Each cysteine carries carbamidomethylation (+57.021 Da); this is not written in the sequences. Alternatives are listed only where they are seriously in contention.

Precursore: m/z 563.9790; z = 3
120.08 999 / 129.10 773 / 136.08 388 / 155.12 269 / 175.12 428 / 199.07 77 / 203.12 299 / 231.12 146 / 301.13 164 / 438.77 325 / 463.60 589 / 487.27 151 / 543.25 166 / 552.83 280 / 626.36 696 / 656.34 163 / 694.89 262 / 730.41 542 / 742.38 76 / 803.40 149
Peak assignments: 175.12 = y1, 438.77 = y7^2, 552.83 = y9^2, 626.36 = y10^2, 694.89 = y11^2, 463.60 = y11^3, 730.41 = y12^2, 487.27 = y12^3, 231.12 = b2, 203.12 = a2, 120.08 = immonium F, 136.08 = immonium Y
Leading candidate: VMAHFLDGLVIYRR, 0.90
Molecular formula: C78H124N22O18S | Explained intensity: 74% | Source protein: DUF1456 family protein (PP_1190, Q88NL7) | Position in protein: 56-69 | Taxon: Pseudomonas putida | Measured neutral mass: 1688.915 Da

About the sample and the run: The sample derives from Pseudomonas putida KT2440. Sample details: strain: PaW85 (KT2440 isogenic); material: whole cells; genotype: truA deletion; medium: M9 glucose + casamino acids; time: mid-log phase. For digestion, trypsin was used. Measured on LTQ Orbitrap XL.